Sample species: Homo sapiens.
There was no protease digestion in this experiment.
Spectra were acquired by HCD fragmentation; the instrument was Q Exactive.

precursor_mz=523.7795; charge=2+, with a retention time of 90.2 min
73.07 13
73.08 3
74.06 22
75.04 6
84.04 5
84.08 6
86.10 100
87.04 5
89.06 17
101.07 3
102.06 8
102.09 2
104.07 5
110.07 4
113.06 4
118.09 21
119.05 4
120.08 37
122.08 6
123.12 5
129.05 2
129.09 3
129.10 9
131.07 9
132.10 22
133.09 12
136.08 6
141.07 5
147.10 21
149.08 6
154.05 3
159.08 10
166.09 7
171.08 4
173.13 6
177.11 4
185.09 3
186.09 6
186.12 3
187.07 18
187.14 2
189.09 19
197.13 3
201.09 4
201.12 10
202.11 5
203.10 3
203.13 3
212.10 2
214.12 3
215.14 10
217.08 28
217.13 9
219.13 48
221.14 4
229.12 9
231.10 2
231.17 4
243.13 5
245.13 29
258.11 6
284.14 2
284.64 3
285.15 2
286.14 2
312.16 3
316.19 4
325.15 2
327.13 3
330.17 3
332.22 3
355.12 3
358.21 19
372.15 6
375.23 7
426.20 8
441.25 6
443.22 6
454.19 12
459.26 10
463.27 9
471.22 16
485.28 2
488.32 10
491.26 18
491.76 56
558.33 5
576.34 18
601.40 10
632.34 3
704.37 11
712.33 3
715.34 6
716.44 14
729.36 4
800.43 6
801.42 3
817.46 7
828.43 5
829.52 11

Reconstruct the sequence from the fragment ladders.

Precursor m/z 523.7795, charge 2+, neutral mass 1045.544 Da.

y series, C-terminal end first, starting from the mass of water plus a proton (19.018):
y1 118.09: +99.07 = V
y2 219.13: +101.04 = T
y3 332.22: +113.09 = L/I
y5 576.34: +244.12 = maybe F + P, or L/I + M; order not shown
From the last y ion up to MH+: 470.21 = an open gap

b ions, from the N-terminus, starting at a proton (1.007):
b? 187.07: +186.06 = maybe W, or A + D, or E + G; order not shown
b? 258.11: +71.04 = A
b? 372.15: +114.04 = N
b? 471.22: +99.07 = V
b? 715.34: +244.12 = maybe F + P, or L/I + M; order not shown
b? 828.43: +113.09 = L/I
Delta (MH+ - H2O - last b): 200.11 = maybe L/I + S, or T + V; order not shown

Putting the steps together: {186.06}ANV{244.12}LTV. This is not a full sequence. L = Leu or Ile.

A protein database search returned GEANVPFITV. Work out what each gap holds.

- GE: calculated 186.064, observed 186.06
- PF: calculated 244.121, observed 244.12
The peptide's calculated mass is 1045.544 Da.

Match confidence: 0.99
Fragment annotation: immonium T = 74.06; immonium E-H2O = 84.04; immonium L/I = 86.10; immonium E = 102.06; y1 = 118.09; immonium F = 120.08; a2 = 159.08; b2 = 187.07; y2-H2O = 201.12; y2 = 219.13; b3 = 258.11; int(ANV) = 285.15; y3 = 332.22; b4-NH3 = 355.12; int(PFI) = 358.21; b4 = 372.15; a5 = 443.22; b5-NH3 = 454.19; int(PFIT) = 459.26; b5 = 471.22; y5-H2O = 558.33; y5 = 576.34; b7 = 715.34; a8 = 800.43; b8 = 828.43
Further peaks fit a co-eluting peptide: SELDLISRL (2+, m/z 523.30): y1 = 132.10; b2 = 217.08; b3 = 330.17; y3 = 375.23; y4 = 488.32; y5 = 601.40